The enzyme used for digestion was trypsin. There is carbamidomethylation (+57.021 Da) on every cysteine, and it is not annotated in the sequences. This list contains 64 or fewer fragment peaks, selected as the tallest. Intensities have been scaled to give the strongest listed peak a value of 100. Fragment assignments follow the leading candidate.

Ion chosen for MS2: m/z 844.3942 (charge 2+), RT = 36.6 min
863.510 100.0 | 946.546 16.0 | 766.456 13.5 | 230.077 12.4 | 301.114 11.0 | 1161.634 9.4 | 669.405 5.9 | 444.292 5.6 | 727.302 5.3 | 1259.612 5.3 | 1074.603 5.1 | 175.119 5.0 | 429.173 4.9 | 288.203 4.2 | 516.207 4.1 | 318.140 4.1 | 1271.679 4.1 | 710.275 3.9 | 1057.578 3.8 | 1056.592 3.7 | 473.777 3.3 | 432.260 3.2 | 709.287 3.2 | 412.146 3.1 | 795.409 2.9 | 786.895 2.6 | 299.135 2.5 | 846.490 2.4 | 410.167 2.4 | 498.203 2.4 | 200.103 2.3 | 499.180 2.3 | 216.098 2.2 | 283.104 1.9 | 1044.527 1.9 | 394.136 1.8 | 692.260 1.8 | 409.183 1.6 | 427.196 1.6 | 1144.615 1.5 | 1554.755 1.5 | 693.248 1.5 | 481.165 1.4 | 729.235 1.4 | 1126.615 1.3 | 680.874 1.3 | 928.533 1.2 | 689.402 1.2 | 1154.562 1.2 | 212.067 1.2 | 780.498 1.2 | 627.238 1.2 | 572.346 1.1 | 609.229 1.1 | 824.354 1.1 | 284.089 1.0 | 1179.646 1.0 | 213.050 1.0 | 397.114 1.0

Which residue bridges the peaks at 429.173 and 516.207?
gap=87.034; residue=serine (S); residue mass=87.032

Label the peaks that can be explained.
863.510: y8, 946.546: y9-98, 766.456: y7, 230.077: b2, 301.114: b3, 1161.634: y11-98, 669.405: y6, 444.292: y4, 727.302: b7-98, 1259.612: y11, 1074.603: y10-98, 175.119: y1, 429.173: b4, 288.203: y2, 516.207: b5, 473.777: y9-98^2, 432.260: y8^2, 412.146: b4-17, 795.409: prec-98^2, 846.490: y8-17, 200.103: int(AQ), 499.180: b5-17, 216.098: int(QS), 283.104: b3-18, 1044.527: y9, 1554.755: y14-18, 680.874: y13-98^2, 1154.562: y10-18, 212.067: b2-18, 627.238: b6-17, 572.346: y5, 824.354: b8-98, 284.089: b3-17, 213.050: b2-17, 397.114: int(SQT(+79.97))

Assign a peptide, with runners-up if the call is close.
DNAQSQT(+79.97)PPPQGVIR
Posterior probability: 99%

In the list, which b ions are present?
b2, b3, b4 and b5.